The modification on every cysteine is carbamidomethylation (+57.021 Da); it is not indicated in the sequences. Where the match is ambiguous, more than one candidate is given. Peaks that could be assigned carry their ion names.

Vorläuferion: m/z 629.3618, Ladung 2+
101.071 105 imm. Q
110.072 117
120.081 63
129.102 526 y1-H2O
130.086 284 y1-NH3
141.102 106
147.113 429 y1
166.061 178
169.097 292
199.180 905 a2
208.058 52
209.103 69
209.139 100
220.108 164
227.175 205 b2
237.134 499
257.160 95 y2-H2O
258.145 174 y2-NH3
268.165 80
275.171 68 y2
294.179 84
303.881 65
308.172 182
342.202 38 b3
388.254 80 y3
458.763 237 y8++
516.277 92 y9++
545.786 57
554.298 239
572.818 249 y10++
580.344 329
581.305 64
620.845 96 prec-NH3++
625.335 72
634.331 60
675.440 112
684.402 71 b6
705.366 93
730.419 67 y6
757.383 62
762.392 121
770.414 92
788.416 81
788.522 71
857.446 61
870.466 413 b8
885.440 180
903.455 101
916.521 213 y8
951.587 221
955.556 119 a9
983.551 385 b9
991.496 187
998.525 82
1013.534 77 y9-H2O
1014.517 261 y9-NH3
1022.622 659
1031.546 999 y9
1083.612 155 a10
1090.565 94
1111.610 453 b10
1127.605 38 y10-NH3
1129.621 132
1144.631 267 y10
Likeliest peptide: IIDSVRGELQK (prob. 0.99)
PTMs: none; Intensity explained: 58%; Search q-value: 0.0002; Observed mass: 1256.709 Da; Residues the ladder does not order: S4-V5, G7-E8
Probably mixed in: VHAYIISSLKK/2 at m/z 629.88, with b2 237.134, b3 308.172, y6 675.440, y7 788.522, y8 951.587, y9 1022.622

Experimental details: Sample from Homo sapiens. Deep label-free proteomics of cardiac biopsies taken during mitral valve surgery from patients with mitral valve regurgitation and dilated left atrium but no atrial fibrillation, comparing right atrium, left atrium and left ventricle. These runs cover only right atrial biopsies from three individuals, each pre-fractionated into 12 high-pH fractions. Conditions of this sample: material: right atrium biopsy; clinical group: mitral valve regurgitation; fraction: 7. Proteins were digested with trypsin. Instrument used: Q Exactive. Fragmentation used: HCD.